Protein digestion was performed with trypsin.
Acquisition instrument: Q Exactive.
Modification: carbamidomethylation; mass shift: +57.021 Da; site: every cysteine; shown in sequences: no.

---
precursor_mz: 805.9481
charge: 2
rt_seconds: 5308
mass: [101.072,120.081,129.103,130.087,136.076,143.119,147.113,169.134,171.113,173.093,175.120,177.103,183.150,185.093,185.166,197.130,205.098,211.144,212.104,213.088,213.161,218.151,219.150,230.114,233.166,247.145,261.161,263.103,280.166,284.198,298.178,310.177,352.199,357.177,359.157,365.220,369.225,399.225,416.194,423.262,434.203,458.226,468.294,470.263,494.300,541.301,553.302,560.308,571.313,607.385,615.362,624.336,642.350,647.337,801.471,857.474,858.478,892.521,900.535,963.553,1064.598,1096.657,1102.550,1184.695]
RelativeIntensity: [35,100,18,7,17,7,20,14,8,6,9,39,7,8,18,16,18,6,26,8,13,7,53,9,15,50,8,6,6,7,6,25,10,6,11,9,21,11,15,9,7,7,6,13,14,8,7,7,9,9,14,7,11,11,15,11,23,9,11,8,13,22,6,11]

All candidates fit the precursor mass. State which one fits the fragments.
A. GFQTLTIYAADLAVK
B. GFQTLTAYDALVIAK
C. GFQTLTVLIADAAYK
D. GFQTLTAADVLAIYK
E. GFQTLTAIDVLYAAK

Answer: D

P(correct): 99%
Interpreted peaks: [(120.081, "Imm-F"), (177.103, "a_2"), (101.072, "Imm-Q"), (310.177, "y_2"), (147.113, "y_1"), (129.103, "y_1-H2O"), (205.098, "b_2"), (136.076, "Imm-Y"), (416.194, "b_4-H2O"), (494.300, "y_4"), (1064.598, "y_10"), (359.157, "int TAAD"), (399.225, "int ADVL"), (607.385, "y_5"), (892.521, "y_8"), (423.262, "y_3"), (963.553, "y_9"), (130.087, "y_1-NH3"), (434.203, "b_4"), (284.198, "int VLA"), (357.177, "int AADV")]